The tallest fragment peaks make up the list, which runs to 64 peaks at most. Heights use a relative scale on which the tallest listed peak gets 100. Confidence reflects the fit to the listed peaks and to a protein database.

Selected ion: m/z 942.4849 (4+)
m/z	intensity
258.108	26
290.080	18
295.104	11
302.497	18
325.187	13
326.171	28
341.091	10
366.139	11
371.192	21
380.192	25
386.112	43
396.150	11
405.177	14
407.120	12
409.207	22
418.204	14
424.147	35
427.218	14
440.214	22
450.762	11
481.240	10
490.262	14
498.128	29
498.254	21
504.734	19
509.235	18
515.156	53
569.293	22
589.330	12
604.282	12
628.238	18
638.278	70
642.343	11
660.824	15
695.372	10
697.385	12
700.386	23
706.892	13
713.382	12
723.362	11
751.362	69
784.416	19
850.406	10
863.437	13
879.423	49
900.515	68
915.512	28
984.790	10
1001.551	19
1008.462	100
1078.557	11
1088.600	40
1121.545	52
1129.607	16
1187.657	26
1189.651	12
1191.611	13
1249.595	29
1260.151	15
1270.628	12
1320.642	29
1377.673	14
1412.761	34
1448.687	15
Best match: LHEEEIQELQAQIQEQHVQIDVDVSKPDLTAAL
Certainty: 90%
Could also be: -
Mods: none; Theoretical neutral mass: 3765.9061 Da; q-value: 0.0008; Protein match: Vimentin (VIM, P08670); Protein positions: 237-269; Neutral mass: 3765.910 Da; Termini: one end was not made by the enzyme; Residues whose order the peaks leave open: L1-E3, I13-V22, D23-V24, S25-K26, P27-L33
Labelled peaks:
258.108	26	int. QE
290.080	18	unknown
295.104	11	unknown
302.497	18	unknown
325.187	13	unknown
326.171	28	int. PDL
341.091	10	unknown
366.139	11	unknown
371.192	21	int. EIQ
380.192	25	b(3)
386.112	43	unknown
396.150	11	int. HEE
405.177	14	unknown
407.120	12	unknown
409.207	22	unknown
418.204	14	unknown
424.147	35	unknown
427.218	14	int. PDLT
440.214	22	b(7)++
450.762	11	unknown
481.240	10	a(4)
490.262	14	unknown
498.128	29	unknown
498.254	21	int. PDLTA
504.734	19	b(8)++
509.235	18	b(4)
515.156	53	unknown
569.293	22	int. PDLTAA
589.330	12	unknown
604.282	12	unknown
628.238	18	unknown
638.278	70	b(5)
642.343	11	unknown
660.824	15	b(11)++
695.372	10	unknown
697.385	12	unknown
700.386	23	y(7)
706.892	13	unknown
713.382	12	unknown
723.362	11	a(6)
751.362	69	b(6)
784.416	19	y(15)-NH3++
850.406	10	unknown
863.437	13	unknown
879.423	49	b(7)
900.515	68	unknown
915.512	28	y(9)
984.790	10	unknown
1001.551	19	unknown
1008.462	100	b(8)
1078.557	11	unknown
1088.600	40	unknown
1121.545	52	b(9)
1129.607	16	y(11)
1187.657	26	unknown
1189.651	12	unknown
1191.611	13	unknown
1249.595	29	b(10)
1260.151	15	unknown
1270.628	12	unknown
1320.642	29	b(11)
1377.673	14	unknown
1412.761	34	unknown
1448.687	15	b(12)

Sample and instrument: The biological source of the sample is Homo sapiens. Conditions of this sample: material: Achilles tendon biopsy; clinical group: acute Achilles tendon rupture; method: C18 nanoLC, Q Exactive HF, data-dependent HCD. Peptides were produced with trypsin as the protease. Fragmentation was done with HCD.